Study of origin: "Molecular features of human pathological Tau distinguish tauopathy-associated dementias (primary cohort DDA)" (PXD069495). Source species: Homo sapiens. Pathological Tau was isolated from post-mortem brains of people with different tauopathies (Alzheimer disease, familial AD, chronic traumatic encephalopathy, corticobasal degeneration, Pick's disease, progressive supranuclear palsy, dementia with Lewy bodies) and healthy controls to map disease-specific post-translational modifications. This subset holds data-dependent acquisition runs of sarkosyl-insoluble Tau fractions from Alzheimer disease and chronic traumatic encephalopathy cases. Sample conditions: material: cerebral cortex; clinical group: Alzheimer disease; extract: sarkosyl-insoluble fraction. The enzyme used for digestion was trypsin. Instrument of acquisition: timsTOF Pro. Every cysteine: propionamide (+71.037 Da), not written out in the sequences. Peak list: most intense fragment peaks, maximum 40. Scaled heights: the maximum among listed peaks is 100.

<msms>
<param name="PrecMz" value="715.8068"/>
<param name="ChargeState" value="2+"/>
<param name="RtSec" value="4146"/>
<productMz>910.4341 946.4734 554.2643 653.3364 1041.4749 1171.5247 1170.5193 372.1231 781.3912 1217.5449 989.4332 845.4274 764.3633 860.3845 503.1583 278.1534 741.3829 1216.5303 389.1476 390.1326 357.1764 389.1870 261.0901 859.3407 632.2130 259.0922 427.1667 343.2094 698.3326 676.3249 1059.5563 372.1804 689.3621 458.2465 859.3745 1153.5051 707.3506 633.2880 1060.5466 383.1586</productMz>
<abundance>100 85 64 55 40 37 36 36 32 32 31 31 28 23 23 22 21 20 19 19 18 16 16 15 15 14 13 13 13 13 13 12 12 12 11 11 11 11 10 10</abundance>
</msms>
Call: EMEMEQVFEMK
Confidence: confident
Other candidates: nothing close
Mods: none
Precursor error: +4.4 ppm
Intensity explained: 57%
Cleavages seen: 7 of 10
Precursor neutral mass: 1429.599 Da
Order not fixed by the main ion series: E1-M2, F8-E9, M10-K11
Assignments: 278.1534: y2+; 554.2643: y4+; 653.3364: y5+; 781.3912: y6+; 910.4341: y7+; 1041.4749: y8+; 1170.5193: y9+; 261.0901: b2+; 390.1326: b3+; 389.1870: y3-H2O+; 764.3633: y6-NH3+; 372.1231: b3-H2O+; 503.1583: b4-H2O+; 859.3407: b7-H2O+; 357.1764: internal EQV; 389.1476: internal MEQ; 1171.5247: y9+ 13C